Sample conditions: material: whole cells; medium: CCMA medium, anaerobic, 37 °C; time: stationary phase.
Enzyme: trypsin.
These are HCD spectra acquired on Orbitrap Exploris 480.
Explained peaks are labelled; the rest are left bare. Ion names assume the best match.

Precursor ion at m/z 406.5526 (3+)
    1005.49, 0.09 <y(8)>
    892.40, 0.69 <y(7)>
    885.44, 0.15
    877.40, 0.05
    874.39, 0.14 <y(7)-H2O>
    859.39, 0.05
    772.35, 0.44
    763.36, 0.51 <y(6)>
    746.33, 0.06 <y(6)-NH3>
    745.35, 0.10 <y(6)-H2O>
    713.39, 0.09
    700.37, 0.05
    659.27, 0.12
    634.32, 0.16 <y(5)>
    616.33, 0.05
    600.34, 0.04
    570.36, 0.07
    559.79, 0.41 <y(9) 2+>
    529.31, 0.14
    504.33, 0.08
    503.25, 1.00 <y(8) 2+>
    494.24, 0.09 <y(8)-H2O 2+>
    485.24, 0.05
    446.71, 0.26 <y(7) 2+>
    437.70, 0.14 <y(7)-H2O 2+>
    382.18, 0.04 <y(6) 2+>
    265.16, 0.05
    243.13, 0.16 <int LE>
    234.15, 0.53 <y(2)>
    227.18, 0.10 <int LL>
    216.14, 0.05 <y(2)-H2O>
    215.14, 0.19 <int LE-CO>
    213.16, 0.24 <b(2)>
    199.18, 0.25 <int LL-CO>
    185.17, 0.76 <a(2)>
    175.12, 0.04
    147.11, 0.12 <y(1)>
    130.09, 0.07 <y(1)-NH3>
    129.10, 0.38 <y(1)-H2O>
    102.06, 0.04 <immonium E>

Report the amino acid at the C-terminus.
Lysine, written K.

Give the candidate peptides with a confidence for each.
1. VLLEEERDSK 99%

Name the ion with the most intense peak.
The identity of the m/z 503.25 peak is y(8) 2+: the last 8 residues (LEEERDSK), charge 2+.

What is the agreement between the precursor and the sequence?
The theoretical m/z is 406.5506, which gives an error of +5.0 ppm.

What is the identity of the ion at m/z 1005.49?
It is y(8) at m/z 1005.49: the last 8 residues (LEEERDSK), charge 1+.